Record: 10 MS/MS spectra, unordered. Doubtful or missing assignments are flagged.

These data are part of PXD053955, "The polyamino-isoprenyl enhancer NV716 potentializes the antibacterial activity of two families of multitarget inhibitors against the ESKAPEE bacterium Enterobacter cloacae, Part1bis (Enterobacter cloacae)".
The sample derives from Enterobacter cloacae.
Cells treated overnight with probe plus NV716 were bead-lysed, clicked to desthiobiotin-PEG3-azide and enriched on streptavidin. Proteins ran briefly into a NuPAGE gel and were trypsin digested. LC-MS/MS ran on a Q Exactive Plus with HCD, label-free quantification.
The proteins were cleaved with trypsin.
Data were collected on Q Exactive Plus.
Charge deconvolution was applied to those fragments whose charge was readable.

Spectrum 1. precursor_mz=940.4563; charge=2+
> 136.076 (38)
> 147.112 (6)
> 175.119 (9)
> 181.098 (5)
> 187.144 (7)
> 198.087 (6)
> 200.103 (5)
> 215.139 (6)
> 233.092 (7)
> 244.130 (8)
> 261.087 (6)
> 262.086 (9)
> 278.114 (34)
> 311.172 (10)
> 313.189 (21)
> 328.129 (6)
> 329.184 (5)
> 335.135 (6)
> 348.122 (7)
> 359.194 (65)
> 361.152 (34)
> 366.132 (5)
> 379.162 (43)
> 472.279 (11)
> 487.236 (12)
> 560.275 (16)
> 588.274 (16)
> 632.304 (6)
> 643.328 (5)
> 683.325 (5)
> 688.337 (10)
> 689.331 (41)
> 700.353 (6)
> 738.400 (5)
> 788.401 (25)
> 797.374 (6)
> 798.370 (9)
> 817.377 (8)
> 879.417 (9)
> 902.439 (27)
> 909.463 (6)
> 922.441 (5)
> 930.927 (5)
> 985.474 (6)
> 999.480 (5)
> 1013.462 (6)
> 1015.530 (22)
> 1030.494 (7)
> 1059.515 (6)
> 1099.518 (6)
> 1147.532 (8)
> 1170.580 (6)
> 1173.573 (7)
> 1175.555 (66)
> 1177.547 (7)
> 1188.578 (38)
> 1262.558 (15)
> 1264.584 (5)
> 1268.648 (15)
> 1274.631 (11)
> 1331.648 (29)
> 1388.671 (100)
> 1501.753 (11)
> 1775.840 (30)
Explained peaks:
- 147.112: y1 +K
- 359.194: y3 +PS(fo)
- 472.279: y4 +I
- 632.304: y5 +C(cam)
- 689.331: y6 +G
- 788.401: y7 +V
- 902.439: y8 +N
- 1015.530: y9 +L
- 1175.555: y10 +C(cam)
- 588.274: y10^2+
- 1274.631: y11 +V
- 1331.648: y12 +G
- 1388.671: y13 +G
- 1501.753: y14 +L
- 278.114: b2 +YN
- 379.162: b3 +T
- 244.130: y2-H2O
- 261.087: b2-NH3
- 361.152: b3-H2O
- 688.337: b7-NH3
- 1173.573: b11-H2O
- 187.144: TL-CO internal
- 215.139: TL internal
- 311.172: NTL-H2O internal
- 329.184: NTL internal
- 487.236: VC(cam)LN internal
- 136.076: immonium Y
Sequence: YNTLGGVC(cam)LNVGC(cam)IPS(fo)K
Certainty: fairly high
Modified residues: carbamidomethylation on C8, carbamidomethylation on C13 and formylation on S16; Calculated monoisotopic mass: 1878.8968 Da; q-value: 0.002; Order not shown by the fragments: Y1-N2, P15-S16

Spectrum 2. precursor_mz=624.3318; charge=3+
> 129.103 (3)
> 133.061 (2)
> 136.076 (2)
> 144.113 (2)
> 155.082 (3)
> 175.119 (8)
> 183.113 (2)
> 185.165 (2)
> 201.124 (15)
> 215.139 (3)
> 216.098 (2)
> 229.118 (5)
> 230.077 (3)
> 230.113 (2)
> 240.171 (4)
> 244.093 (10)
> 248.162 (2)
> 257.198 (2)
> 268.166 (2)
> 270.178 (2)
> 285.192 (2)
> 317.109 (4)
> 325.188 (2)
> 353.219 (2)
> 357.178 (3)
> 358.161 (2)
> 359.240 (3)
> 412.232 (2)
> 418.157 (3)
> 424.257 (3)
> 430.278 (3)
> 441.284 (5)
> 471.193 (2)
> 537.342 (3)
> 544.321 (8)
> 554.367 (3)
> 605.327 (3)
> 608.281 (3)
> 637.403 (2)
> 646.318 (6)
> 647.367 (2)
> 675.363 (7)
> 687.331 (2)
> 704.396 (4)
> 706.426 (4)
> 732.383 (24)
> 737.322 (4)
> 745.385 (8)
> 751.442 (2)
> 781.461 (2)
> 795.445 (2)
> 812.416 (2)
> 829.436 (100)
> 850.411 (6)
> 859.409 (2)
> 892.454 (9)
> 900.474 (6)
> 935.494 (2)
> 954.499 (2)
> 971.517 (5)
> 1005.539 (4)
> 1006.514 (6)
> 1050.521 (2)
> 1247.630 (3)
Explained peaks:
- 175.119: y1 +R
- 359.240: y3 +AI
- 430.278: y4 +A
- 544.321: y5 +N
- 675.363: y6 +M
- 732.383: y7 +G
- 829.436: y8 +P
- 900.474: y9 +A
- 285.192: b2 +(carb)-KI
- 441.284: b4 +GV
- 554.367: b5 +L
- 971.517: b10
- 812.416: y8-NH3
- 268.166: b2-NH3
- 325.188: b3-NH3
- 424.257: b4-NH3
- 537.342: b5-NH3
- 637.403: b6-H2O
- 781.461: b8-H2O
- 954.499: b10-NH3
- 144.113: a1
- 257.198: a2
- 155.082: PG internal
- 215.139: LT internal
- 230.077: GGD internal
- 244.093: GDA internal
- 270.178: IGV internal
- 317.109: SGGD internal
Sequence: (carb)-KIGVLTSGGDAPGMNAAIR
Certainty: medium
Alternative assignments: K(carb)IGVLTSGGDAPGMNAAIR (very low)
Protein: ATP-dependent 6-phosphofructokinase (pfkA, Q9Z6C3); Protein's organism: Enterobacter cloacae

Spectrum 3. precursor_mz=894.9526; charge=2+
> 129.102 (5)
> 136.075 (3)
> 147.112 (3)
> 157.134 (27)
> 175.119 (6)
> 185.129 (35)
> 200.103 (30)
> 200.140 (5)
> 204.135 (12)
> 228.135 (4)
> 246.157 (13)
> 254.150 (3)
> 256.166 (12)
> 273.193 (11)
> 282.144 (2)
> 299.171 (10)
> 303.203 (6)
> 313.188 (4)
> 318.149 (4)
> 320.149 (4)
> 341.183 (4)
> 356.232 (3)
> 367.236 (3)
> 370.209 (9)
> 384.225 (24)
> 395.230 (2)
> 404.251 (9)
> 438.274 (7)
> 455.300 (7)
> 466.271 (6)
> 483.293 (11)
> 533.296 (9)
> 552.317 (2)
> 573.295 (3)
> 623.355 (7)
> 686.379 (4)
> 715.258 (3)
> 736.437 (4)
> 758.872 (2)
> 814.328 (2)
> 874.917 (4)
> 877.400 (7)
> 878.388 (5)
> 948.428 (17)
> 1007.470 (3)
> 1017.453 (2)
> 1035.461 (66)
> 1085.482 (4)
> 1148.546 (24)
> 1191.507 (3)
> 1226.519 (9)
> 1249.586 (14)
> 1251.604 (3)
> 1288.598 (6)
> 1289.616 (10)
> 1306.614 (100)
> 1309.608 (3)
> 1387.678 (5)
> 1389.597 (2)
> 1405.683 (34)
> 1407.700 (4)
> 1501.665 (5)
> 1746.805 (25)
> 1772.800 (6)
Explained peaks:
- 147.112: y1 +K
- 204.135: y2 +G
- 303.203: y3 +V
- 404.251: y4 +T
- 533.296: y5 +E
- 877.400: y8 +NS(fo)D
- 948.428: y9 +A
- 1035.461: y10 +S
- 1148.546: y11 +I
- 1249.586: y12 +T
- 1306.614: y13 +G
- 1405.683: y14 +V
- 185.129: b2 +AI
- 256.166: b3 +A
- 384.225: b4 +Q
- 483.293: b5 +V
- 129.102: y1-H2O
- 1017.453: y10-H2O
- 1288.598: y13-H2O
- 1387.678: y14-H2O
- 466.271: b5-NH3
- 623.355: b7-H2O
- 736.437: b8-H2O
- 157.134: a2
- 356.232: a4
- 455.300: a5
- 200.103: AQ internal
- 200.140: QV-CO internal
- 228.135: QV internal
- 299.171: AQV internal
- 313.188: IAQ internal
Sequence: AIAQVGTISANS(fo)DETVGK
Certainty: fairly high
Modified residues: formylation on S12; Calculated monoisotopic mass: 1787.8901 Da; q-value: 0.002; Order not shown by the fragments: A1-I2, N11-D13

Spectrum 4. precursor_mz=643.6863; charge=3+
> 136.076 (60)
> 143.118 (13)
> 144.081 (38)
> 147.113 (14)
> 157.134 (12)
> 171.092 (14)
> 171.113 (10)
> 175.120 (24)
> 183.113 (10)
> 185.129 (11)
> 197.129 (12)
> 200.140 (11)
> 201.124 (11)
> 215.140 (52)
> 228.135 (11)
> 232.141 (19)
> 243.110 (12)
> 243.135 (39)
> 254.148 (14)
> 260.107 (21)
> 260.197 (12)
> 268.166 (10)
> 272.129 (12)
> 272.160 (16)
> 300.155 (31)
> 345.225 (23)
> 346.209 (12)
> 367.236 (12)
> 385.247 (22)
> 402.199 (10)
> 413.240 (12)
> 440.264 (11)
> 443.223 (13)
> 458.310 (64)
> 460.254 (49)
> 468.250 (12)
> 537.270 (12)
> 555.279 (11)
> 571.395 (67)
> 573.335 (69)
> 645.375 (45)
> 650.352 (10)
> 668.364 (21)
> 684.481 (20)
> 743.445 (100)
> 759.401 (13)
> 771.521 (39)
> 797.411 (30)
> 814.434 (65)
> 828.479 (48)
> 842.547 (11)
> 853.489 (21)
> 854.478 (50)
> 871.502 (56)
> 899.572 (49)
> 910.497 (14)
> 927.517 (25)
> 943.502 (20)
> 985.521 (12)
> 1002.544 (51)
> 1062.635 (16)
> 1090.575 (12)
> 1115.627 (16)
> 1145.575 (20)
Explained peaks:
- 175.120: y1 +R
- 232.141: y2 +G
- 345.225: y3 +L
- 458.310: y4 +L
- 571.395: y5 +I
- 684.481: y6 +L
- 771.521: y7 +S
- 842.547: y8 +A
- 899.572: y9 +G
- 1062.635: y10 +Y
- 272.129: b3 +EAA
- 468.250: b5-H2O
- 254.148: ASL-H2O internal
- 272.160: ASL internal
- 385.247: ASLI internal
- 136.076: immonium Y
Sequence: EAALTYSEYGASLILLGR with an M+2 precursor
Certainty: fairly high
Modified residues: none; Calculated monoisotopic mass: 1926.0098 Da; Order not shown by the fragments: E1-A3, L4-E8

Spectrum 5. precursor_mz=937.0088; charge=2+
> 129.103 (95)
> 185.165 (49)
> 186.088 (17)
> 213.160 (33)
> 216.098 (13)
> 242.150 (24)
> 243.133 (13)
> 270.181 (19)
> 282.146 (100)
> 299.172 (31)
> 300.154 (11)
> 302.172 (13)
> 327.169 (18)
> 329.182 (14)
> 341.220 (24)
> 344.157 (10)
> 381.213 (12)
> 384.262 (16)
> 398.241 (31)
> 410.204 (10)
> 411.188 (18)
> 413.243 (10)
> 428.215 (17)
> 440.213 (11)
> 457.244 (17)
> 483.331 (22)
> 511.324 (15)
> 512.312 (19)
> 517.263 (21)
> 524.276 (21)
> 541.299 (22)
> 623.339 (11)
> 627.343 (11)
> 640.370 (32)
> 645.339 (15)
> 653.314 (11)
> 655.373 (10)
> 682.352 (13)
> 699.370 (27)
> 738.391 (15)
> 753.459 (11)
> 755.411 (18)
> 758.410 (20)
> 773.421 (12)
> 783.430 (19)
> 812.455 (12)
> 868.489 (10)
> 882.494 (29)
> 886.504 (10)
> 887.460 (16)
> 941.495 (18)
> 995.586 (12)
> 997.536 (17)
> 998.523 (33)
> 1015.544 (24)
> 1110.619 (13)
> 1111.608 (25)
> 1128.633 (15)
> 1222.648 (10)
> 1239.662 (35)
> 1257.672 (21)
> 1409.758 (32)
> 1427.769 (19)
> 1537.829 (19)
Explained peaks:
- 738.391: y12^2+
- 887.460: y15^2+ +LQG
- 213.160: b2 +VL
- 341.220: b3 +Q
- 398.241: b4 +G
- 511.324: b5 +L
- 640.370: b6 +E
- 753.459: b7 +I
- 882.494: b8 +E
- 995.586: b9 +L
- 129.103: y1-H2O
- 645.339: y5-H2O
- 381.213: b4-NH3
- 623.339: b6-NH3
- 185.165: a2
- 483.331: a5
- 282.146: GLE-H2O internal
- 299.172: LQG internal
- 300.154: GLE internal
- 329.182: LQS internal
- 344.157: QSQ internal
- 413.243: GLEI internal
- 428.215: QGLE internal
- 457.244: LQSQ internal
Sequence: VLQGLEIELQSQLSM(cam)K
Certainty: medium

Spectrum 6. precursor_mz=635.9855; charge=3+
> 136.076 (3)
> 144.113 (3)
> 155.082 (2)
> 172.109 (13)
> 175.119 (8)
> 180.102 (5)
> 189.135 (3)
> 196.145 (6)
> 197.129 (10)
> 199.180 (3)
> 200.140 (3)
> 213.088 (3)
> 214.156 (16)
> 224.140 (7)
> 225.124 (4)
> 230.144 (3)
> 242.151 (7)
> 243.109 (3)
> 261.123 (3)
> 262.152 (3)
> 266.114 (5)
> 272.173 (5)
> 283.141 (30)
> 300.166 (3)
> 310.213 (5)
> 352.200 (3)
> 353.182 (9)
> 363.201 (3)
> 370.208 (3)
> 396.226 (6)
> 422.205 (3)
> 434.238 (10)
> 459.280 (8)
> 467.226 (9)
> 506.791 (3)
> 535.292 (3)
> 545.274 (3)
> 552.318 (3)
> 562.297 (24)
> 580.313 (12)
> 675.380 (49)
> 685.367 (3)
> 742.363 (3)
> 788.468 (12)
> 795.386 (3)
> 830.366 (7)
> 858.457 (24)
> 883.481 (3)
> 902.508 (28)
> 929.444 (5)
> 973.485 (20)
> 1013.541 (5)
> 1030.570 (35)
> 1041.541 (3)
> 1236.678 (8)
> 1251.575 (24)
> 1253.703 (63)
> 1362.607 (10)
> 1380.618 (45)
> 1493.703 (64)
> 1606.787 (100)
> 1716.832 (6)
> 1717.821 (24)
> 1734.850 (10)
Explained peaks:
- 175.119: y1 +R
- 459.280: y3 +QR
- 230.144: y3^2+
- 858.457: y7
- 973.485: y8 +D
- 1251.575: y10 +YD
- 1380.618: y11 +E
- 1493.703: y12 +L
- 1606.787: y13 +L
- 1734.850: y14 +Q
- 172.109: b1 +(carb)-K
- 300.166: b2 +Q
- 742.363: y6-NH3
- 1362.607: y11-H2O
- 795.386: y13-NH3^2+
- 1716.832: y14-H2O
- 1717.821: y14-NH3
- 283.141: b2-NH3
- 396.226: b3-NH3
- 144.113: a1
- 272.173: a2
- 214.156: QL-CO internal
- 242.151: QL internal
- 136.076: immonium Y
Sequence: (carb)-KQLLEYDDVANDQRR
Certainty: low
Alternative assignments: K(carb)QLLEYDDVANDQRR (low)
Protein: Protein translocase subunit SecA (secA, A0A6S5JML9); Protein's organism: Enterobacter cloacae

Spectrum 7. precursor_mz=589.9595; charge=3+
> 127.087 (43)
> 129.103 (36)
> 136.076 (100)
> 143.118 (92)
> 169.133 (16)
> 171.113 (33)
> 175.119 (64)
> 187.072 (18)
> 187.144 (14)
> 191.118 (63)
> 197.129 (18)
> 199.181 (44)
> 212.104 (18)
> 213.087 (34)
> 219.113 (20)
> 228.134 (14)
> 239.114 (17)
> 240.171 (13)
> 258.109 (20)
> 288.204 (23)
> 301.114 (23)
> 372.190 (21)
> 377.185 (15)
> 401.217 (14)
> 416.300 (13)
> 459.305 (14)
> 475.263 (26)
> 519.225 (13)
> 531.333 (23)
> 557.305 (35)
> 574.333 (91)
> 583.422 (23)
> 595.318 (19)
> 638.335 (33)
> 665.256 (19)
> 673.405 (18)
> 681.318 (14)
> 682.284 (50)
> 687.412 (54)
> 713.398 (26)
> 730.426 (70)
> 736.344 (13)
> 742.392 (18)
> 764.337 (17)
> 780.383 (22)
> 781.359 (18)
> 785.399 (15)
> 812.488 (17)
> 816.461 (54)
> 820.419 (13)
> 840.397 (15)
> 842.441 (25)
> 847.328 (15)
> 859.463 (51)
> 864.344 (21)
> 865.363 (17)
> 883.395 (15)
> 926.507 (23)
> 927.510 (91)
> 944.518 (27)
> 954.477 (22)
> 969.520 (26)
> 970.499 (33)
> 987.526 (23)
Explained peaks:
- 175.119: y1 +R
- 288.204: y2 +I
- 459.305: y3 +K(carb)
- 574.333: y4 +D
- 673.405: y5 +V
- 730.426: y6 +G
- 859.463: y7 +E
- 987.526: y8 +Q
- 219.113: b2 +AF
- 519.225: b5 +GEN
- 682.284: b6 +Y
- 781.359: b7 +V
- 557.305: y4-NH3
- 713.398: y6-NH3
- 842.441: y7-NH3
- 969.520: y8-H2O
- 970.499: y8-NH3
- 840.397: y14-NH3^2+
- 665.256: b6-NH3
- 764.337: b7-NH3
- 191.118: a2
- 187.072: GE internal
- 228.134: VQ internal
- 258.109: QE internal
- 301.114: GEN internal
- 377.185: NYV internal
- 136.076: immonium Y
Sequence: AFGENYVQEGVDK(carb)IR
Certainty: fairly high
Modified residues: carbamylation on K13; Calculated monoisotopic mass: 1766.8588 Da; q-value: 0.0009; Order not shown by the fragments: A1-F2, G3-N5

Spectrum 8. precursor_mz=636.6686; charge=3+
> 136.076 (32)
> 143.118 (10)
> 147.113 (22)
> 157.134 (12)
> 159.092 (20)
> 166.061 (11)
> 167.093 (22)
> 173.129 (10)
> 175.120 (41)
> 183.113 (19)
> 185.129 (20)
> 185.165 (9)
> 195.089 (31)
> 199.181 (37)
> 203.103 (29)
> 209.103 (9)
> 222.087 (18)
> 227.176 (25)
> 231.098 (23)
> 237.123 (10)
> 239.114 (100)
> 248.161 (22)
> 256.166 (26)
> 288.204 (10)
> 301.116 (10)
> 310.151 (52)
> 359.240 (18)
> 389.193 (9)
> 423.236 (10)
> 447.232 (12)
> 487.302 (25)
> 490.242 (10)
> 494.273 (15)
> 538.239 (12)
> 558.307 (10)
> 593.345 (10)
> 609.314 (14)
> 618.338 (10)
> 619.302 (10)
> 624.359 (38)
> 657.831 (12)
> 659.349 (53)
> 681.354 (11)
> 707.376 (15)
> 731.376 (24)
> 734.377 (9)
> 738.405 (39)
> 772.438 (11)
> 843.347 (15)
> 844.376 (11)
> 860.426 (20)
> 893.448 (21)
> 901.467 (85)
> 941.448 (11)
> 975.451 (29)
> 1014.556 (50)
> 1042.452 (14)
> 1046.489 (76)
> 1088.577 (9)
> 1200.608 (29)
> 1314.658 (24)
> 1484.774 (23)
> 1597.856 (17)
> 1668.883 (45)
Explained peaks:
- 175.120: y1 +R
- 288.204: y2 +L
- 359.240: y3 +A
- 487.302: y4 +Q
- 624.359: y5 +H
- 738.405: y6 +N
- 901.467: y7 +Y
- 1014.556: y8 +I
- 1200.608: y10 +GE
- 1314.658: y11 +N
- 657.831: y11^2+
- 1484.774: y13 +AV
- 1597.856: y14 +L
- 1668.883: y15 +A
- 239.114: b2 +TH
- 310.151: b3 +A
- 423.236: b4 +L
- 494.273: b5 +A
- 593.345: b6 +V
- 707.376: b7 +N
- 893.448: b9 +GE
- 447.232: b9^2+
- 734.377: y13-NH3^2+
- 157.134: AL-CO internal
- 185.129: AL internal
- 209.103: HA internal
- 256.166: ALA internal
- 301.116: NGE internal
- 136.076: immonium Y
Sequence: THALAVNGEIYNHQALR with an M+1 precursor
Certainty: high
Modified residues: none; Calculated monoisotopic mass: 1905.9809 Da; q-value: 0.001; Order not shown by the fragments: T1-H2, G8-E9

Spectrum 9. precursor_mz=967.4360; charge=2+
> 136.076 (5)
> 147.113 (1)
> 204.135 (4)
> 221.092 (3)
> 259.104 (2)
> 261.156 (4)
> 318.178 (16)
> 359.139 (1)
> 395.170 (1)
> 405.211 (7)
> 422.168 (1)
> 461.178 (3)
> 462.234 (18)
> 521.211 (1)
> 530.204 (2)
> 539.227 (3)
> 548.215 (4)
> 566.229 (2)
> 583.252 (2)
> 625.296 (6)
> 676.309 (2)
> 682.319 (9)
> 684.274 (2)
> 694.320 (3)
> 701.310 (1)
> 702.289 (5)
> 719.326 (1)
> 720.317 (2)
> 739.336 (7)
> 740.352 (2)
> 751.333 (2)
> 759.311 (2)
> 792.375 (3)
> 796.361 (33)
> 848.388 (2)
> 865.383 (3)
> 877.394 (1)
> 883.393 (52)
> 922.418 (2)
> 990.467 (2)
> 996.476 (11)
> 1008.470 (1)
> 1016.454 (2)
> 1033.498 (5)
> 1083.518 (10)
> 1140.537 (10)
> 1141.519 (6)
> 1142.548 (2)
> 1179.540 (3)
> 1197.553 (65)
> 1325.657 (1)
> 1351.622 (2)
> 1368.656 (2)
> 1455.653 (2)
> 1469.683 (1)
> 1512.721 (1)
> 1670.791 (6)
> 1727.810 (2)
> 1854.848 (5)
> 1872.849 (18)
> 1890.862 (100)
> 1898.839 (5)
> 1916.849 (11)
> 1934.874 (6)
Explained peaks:
- 147.113: y1 +K
- 204.135: y2 +G
- 261.156: y3 +G
- 318.178: y4 +G
- 405.211: y5 +S
- 462.234: y6 +G
- 625.296: y7 +Y
- 682.319: y8 +G
- 739.336: y9 +G
- 796.361: y10 +G
- 883.393: y11 +S
- 996.476: y12 +I
- 1083.518: y13 +S
- 1140.537: y14 +G
- 1197.553: y15 +G
- 1368.656: y16 +K(carb)
- 1512.721: y18 +GS
- 221.092: b2 +YG
- 422.168: b5 +SGG
- 865.383: y11-H2O
- 1179.540: y15-H2O
- 1351.622: y16-NH3
- 848.388: y21-H2O^2+
- 877.394: y22-NH3^2+
- 461.178: b6-H2O
- 548.215: b7-H2O
- 259.104: GSGG internal
- 136.076: immonium Y
- 740.352: y9 M+1
Sequence: YGSGGGSK(carb)GGSISGGGYGSGGGK
Certainty: fairly high
Modified residues: carbamylation on K8; Calculated monoisotopic mass: 1932.8562 Da; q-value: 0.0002; Protein: Keratin, type II cytoskeletal 2 epidermal (KRT2, P35908); Protein's organism: Homo sapiens; Order not shown by the fragments: Y1-G2, S3-G5, G6-S7

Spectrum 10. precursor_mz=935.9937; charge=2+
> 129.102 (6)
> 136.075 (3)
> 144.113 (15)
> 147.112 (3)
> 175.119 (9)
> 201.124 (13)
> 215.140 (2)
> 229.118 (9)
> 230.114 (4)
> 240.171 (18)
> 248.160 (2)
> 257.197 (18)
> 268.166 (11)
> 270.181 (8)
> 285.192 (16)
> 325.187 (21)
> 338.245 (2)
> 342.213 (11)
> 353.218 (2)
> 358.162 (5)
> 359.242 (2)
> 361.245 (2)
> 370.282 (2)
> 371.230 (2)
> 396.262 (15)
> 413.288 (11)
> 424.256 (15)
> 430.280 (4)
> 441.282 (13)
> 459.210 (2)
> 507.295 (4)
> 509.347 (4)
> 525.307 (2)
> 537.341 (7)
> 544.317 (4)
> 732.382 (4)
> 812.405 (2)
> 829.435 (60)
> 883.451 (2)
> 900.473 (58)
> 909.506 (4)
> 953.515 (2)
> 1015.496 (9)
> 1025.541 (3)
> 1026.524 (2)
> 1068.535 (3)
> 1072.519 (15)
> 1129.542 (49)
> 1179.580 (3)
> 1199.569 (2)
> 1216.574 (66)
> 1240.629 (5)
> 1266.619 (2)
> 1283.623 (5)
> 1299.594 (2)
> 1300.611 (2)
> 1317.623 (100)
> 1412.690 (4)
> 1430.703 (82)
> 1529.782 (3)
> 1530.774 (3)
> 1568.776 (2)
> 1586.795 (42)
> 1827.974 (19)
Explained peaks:
- 175.119: y1 +R
- 359.242: y3 +AI
- 430.280: y4 +A
- 544.317: y5 +N
- 732.382: y7 +GM
- 829.435: y8 +P
- 900.473: y9 +A
- 1015.496: y10 +D
- 1072.519: y11 +G
- 1129.542: y12 +G
- 1216.574: y13 +S
- 1317.623: y14 +T
- 1430.703: y15 +L
- 1529.782: y16 +V
- 1586.795: y17 +G
- 285.192: b2 +K(carb)I
- 342.213: b3 +G
- 441.282: b4 +V
- 812.405: y8-NH3
- 883.451: y9-NH3
- 1412.690: y15-H2O
- 1568.776: y17-H2O
- 268.166: b2-NH3
- 325.187: b3-NH3
- 424.256: b4-NH3
- 537.341: b5-NH3
- 144.113: a1
- 257.197: a2
- 413.288: a4
- 215.140: LT internal
- 270.181: IGV internal
- 371.230: GVLT internal
- 1530.774: y16 M+1
Sequence: K(carb)IGVLTSGGDAPGMNAAIR
Certainty: fairly high
Modified residues: carbamylation on K1; Calculated monoisotopic mass: 1869.9731 Da; Protein: ATP-dependent 6-phosphofructokinase (pfkA, Q9Z6C3); Protein's organism: Enterobacter cloacae; Order not shown by the fragments: K1-I2, G13-M14, A17-I18